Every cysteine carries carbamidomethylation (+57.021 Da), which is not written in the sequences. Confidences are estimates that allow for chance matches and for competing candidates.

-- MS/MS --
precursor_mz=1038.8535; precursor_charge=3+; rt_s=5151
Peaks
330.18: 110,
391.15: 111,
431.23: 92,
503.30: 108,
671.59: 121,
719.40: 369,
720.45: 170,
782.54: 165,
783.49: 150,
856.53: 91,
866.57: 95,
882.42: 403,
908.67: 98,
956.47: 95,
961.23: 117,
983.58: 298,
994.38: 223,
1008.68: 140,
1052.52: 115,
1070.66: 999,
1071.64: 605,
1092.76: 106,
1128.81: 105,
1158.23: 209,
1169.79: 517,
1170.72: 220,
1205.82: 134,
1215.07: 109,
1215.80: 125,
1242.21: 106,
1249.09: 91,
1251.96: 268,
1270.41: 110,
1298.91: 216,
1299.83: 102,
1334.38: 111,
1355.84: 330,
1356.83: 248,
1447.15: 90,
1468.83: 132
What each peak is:
b3: 330.18
b4: 431.23
y4: 503.30
y6: 719.40
y6 iso1: 720.45
b7-H2O: 782.54
y15(2+): 856.53
y7: 882.42
y8: 983.58
y17(2+): 994.38
y9-H2O: 1052.52
y9: 1070.66
y9 iso1: 1071.64
b10: 1128.81
y20(2+): 1158.23
y10: 1169.79
y10 iso1: 1170.72
y21-H2O(2+): 1205.82
y21(2+): 1215.07
b22(2+): 1249.09
y11: 1298.91
y11 iso1: 1299.83
y12: 1355.84
y12 iso1: 1356.83
y13: 1468.83
Call: SELTQQLNTLFQDKLGEVSTYTDDLQK (near certain, 99%)
Modifications: none
Precursor mass error: -0.6 ppm
Explained intensity: 77%
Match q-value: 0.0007
Order not fixed by the main ion series: S1-L3, N8-L10, F11-Q12, D13-K14, D24-K27

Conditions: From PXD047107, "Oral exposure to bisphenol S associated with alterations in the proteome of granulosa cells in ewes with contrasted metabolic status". Derived from Ovis aries. Recorded for this sample: strain: Ile-de-France; material: granulosa cells from preovulatory follicles; fraction: gel band 3. Digestion of the proteins employed trypsin. The measurements were made on LTQ Orbitrap Velos. Expect fragment mass errors of up to 0.5 m/z.